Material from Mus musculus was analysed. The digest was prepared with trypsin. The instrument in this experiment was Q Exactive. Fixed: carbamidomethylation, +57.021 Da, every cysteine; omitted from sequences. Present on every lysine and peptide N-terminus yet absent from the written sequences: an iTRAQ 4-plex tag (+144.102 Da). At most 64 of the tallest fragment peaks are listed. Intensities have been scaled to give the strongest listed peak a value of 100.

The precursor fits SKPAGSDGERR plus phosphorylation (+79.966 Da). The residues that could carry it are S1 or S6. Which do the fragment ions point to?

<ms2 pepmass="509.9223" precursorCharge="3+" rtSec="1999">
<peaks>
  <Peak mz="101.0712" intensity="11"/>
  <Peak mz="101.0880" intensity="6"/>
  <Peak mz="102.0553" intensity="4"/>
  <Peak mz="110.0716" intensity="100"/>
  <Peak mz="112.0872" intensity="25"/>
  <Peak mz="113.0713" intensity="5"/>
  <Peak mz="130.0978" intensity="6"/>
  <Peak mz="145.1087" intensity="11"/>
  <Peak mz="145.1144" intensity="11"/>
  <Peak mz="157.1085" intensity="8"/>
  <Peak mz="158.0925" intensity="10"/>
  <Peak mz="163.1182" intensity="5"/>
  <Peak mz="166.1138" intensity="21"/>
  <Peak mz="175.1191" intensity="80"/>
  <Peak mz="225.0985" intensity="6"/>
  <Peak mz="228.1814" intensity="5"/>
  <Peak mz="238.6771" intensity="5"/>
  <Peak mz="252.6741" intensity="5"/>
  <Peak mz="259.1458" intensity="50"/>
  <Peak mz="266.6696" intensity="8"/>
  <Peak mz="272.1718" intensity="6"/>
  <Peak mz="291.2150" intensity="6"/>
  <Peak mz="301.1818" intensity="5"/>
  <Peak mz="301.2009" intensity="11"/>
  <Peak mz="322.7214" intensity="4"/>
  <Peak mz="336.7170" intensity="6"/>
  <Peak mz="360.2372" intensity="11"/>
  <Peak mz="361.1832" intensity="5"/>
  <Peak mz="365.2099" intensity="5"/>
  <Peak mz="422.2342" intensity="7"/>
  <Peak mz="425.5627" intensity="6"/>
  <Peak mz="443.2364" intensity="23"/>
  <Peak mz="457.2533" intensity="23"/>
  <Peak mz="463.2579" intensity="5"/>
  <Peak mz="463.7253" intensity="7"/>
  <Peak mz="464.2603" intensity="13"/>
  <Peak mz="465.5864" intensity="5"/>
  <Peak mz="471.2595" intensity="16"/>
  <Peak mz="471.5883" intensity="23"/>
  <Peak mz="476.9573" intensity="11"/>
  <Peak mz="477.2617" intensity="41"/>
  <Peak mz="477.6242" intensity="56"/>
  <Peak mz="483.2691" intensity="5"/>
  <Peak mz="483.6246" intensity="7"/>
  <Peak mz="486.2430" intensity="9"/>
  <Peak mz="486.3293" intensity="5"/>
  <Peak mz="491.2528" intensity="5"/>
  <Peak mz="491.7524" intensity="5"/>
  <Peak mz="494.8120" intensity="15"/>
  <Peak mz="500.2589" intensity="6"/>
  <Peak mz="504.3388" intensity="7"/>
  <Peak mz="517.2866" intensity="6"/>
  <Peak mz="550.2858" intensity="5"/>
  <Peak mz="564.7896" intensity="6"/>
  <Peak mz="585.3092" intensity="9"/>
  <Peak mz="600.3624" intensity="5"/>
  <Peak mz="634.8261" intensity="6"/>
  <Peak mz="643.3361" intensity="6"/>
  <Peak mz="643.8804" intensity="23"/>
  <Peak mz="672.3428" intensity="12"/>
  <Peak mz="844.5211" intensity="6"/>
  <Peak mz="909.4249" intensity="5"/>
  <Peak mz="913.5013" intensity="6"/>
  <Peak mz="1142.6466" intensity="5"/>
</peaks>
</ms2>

When tested against b3(2+) at 301.2009, b4(2+) at 336.7170 and b2 at 504.3388, the placement at S6 holds and the placement at S1 does not. The site is S6, and the peptide is written SKPAGS(+79.97)DGERR.

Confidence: confident
Fragment assignments: [(102.0553, "immonium E"), (112.0872, "immonium R-NH3"), (145.1087, "intact tag"), (157.1085, "y1-H2O"), (158.0925, "y1-NH3"), (166.1138, "y2(2+)"), (175.1191, "y1"), (252.6741, "b2(2+)"), (259.1458, "y4(2+)"), (301.2009, "b3(2+)"), (336.7170, "b4(2+)"), (443.2364, "y3-NH3"), (457.2533, "b7-H3PO4(2+)"), (463.7253, "y9-H3PO4(2+)"), (477.2617, "precursor-H3PO4(3+)"), (486.3293, "b2-H2O"), (500.2589, "y4-NH3"), (504.3388, "b2"), (517.2866, "y4"), (550.2858, "b9-H3PO4(2+)"), (913.5013, "b7-H3PO4")]